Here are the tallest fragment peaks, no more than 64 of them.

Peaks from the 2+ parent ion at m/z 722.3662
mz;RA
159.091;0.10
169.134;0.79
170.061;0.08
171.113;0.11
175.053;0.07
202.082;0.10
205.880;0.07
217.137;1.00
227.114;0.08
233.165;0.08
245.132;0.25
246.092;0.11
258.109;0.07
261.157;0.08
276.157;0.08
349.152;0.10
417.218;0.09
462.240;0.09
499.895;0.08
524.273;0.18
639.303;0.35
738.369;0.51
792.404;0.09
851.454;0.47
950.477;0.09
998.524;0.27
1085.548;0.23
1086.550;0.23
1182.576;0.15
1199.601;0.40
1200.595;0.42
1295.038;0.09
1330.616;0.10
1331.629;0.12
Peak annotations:
- y2 +EK, 276.157
- y4 +TF, 524.273
- y5 +D, 639.303
- y6 +V, 738.369
- y7 +L, 851.454
- y8 +F, 998.524
- y9 +S, 1085.548
- y10 +N, 1199.601
- b2 +IM, 245.132
- y7-18^2+, 417.218
- y10-17, 1182.576
- a2, 217.137
- int. NS, 202.082
- int. MN, 246.092
- int. NSF, 349.152
- y9 isotope, 1086.550
- y10 isotope, 1200.595
Top candidate: IMNSFLVDTFEK (very high, 99%)
Modified residues: none | Monoisotopic mass: 1442.7116 Da | Precursor error: +4.4 ppm | Share of listed intensity explained: 69% | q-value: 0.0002 | Neutral mass: 1442.718 Da | Peptide ends: one end was not made by the enzyme

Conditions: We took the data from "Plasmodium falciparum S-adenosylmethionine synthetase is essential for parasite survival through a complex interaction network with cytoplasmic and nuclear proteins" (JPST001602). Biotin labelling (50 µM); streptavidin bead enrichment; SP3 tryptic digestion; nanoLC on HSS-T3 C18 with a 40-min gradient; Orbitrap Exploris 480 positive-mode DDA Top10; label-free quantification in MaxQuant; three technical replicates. Sample details: organism: Plasmodium falciparum; strain: NF54; extract: streptavidin pull-down of biotinylated proteins; method: nanoLC-MS/MS Orbitrap Exploris 480 DDA positive mode. Digested with trypsin. Peptide fragmentation: HCD.